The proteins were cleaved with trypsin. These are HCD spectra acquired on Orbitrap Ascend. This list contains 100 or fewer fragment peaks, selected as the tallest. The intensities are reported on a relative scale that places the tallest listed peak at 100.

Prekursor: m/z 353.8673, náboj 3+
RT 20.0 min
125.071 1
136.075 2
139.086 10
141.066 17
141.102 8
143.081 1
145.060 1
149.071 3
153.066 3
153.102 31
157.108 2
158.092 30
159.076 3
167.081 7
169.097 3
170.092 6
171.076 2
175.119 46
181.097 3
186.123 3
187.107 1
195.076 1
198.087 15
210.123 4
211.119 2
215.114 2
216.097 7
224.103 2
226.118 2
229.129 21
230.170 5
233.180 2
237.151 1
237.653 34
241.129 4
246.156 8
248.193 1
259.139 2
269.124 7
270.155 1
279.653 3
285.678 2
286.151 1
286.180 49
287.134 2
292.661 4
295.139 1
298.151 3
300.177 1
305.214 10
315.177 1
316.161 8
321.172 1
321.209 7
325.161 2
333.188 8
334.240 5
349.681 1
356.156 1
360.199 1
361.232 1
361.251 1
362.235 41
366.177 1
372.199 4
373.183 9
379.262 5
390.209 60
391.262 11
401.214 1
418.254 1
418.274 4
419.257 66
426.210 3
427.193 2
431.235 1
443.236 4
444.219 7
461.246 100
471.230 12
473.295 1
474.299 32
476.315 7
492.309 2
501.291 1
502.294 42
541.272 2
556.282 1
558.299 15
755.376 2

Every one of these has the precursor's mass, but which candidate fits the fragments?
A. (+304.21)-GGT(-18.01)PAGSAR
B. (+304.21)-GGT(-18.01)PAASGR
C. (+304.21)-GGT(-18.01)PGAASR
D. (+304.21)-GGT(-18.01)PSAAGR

Option A. Matches (b and y ions) = 12 for A, 10 for B, 10 for C and 9 for D.

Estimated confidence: 0.90
Peak identities:
internal-GT(-18.01)	141.07
internal-PA-CO	141.10
internal-GS	145.06
internal-T(-18.01)P-CO	153.10
y1-H2O	157.11
y1-NH3	158.09
internal-SA	159.08
internal-PA	169.10
y1	175.12
internal-T(-18.01)P	181.10
internal-AGS-H2O	198.09
internal-AGS	216.10
internal-PAG	226.12
y2-NH3	229.13
y2	246.16
y6++	279.65
internal-AGSA	287.13
tag ion	305.21
y3-H2O	315.18
y3-NH3	316.16
y7++	321.17
y3	333.19
a1	334.24
y8++	349.68
b1	362.24
y4-H2O	372.20
y4-NH3	373.18
y4	390.21
a2	391.26
b2	419.26
y5-H2O	443.24
y5-NH3	444.22
y5	461.25
a3	474.30
b3	502.29
y6-NH3	541.27
y6	558.30